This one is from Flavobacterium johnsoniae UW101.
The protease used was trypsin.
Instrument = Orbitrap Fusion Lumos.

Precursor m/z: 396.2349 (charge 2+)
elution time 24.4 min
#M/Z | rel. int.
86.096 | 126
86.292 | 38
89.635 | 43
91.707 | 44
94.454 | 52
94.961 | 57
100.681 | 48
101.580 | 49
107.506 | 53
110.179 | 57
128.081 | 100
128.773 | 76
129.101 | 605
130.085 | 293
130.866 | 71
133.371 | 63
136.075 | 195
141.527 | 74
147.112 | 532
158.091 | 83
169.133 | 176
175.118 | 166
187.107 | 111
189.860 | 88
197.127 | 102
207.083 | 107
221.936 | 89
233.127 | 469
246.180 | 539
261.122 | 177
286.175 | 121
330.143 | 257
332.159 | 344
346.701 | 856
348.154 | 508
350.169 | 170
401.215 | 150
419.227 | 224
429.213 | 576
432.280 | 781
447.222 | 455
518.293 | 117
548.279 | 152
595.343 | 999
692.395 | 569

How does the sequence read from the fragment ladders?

The precursor is at m/z 396.2349, its charge is 2+, and its neutral mass is 790.455 Da.

y ions read from the C-terminal end; the starting point is water plus a proton (19.018):
y1 147.112: +128.094 = K
y2 246.180: +99.068 = V
y4 432.280: +186.100 = perhaps S + V (order unknown)
y5 595.343: +163.063 = Y
y6 692.395: +97.052 = P
From the final y ion to the whole peptide (MH+): 99.07 = V

b-ion ladder, read starting at the N-terminus, from a single proton (1.007):
b2 197.127: +196.120 = perhaps P + V (order unknown)
b4 447.222: +250.095 = perhaps S + Y (order unknown)
Remainder from the last b ion to MH+ minus water: 326.23 = residues not identified by this step

Across the two ladders, b 447.222 to the complement of y 432.280: 87.03 = S
Across the two ladders, b 447.222 to the complement of y 246.180: 99.07 = V

The matched peptide reads VPYSVVK and has a calculated mass of 790.459 Da.

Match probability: 99%
Labelled peaks:
147.112 y1 +K
246.180 y2 +V
432.280 y4 +SV
595.343 y5 +Y
692.395 y6 +P
346.701 y6++
197.127 b2 +VP
447.222 b4 +YS
129.101 y1-H2O
130.085 y1-NH3
429.213 b4-H2O
169.133 a2
419.227 a4
187.107 internal SV
233.127 internal PY-CO
261.122 internal PY
286.175 internal SVV
330.143 internal PYS-H2O
332.159 internal YSV-H2O
348.154 internal PYS
350.169 internal YSV
136.075 imm. Y